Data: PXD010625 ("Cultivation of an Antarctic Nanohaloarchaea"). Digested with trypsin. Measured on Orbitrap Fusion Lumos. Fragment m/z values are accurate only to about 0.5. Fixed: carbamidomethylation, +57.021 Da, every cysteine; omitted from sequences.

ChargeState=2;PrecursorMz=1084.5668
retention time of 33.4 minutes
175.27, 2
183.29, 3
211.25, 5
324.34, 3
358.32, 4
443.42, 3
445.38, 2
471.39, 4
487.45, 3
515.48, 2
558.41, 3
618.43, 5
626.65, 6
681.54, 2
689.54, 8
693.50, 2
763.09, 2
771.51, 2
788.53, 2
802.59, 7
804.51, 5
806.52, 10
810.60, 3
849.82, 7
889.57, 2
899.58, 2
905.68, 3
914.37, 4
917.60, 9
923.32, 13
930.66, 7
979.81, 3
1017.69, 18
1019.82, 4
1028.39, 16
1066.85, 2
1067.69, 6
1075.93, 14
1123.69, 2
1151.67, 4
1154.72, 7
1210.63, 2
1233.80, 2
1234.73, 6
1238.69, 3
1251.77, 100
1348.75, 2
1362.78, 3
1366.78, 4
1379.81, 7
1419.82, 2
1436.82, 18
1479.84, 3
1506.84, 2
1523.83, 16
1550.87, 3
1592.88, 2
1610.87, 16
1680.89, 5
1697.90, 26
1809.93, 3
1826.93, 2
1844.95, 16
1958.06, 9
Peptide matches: {"LPIFSSSGQPHSQLAMQIAR": 0.99}
Formula: C95H154N28O28S
Monoisotopic mass: 2167.1208 Da
Error: -0.8 ppm
Share of listed intensity explained: 87%
Bond coverage: 18 of 19
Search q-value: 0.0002
Order not shown by the fragments: I18-A19
Peak assignments:
175.27 y1
487.45 y4
618.43 y5
689.54 y6
802.59 y7
930.66 y8
1017.69 y9
1154.72 y10
1251.77 y11
626.65 y11 2+
1379.81 y12
1436.82 y13
1523.83 y14
1610.87 y15
1697.90 y16
1844.95 y17
923.32 y17 2+
1958.06 y18
979.81 y18 2+
1028.39 y19 2+
211.25 b2
324.34 b3
471.39 b4
558.41 b5
917.60 b9
1151.67 b11
1238.69 b12
1366.78 b13
1479.84 b14
1550.87 b15
1809.93 b17
905.68 b17 2+
1233.80 y11-H2O
1234.73 y11-NH3
1362.78 y12-NH3
1419.82 y13-NH3
1506.84 y14-NH3
1592.88 y15-H2O
1680.89 y16-NH3
1826.93 y17-H2O
771.51 b8-H2O
899.58 b9-H2O
1348.75 b13-H2O
183.29 a2
443.42 a4
889.57 a9
1123.69 a11
1075.93 precursor-H2O 2+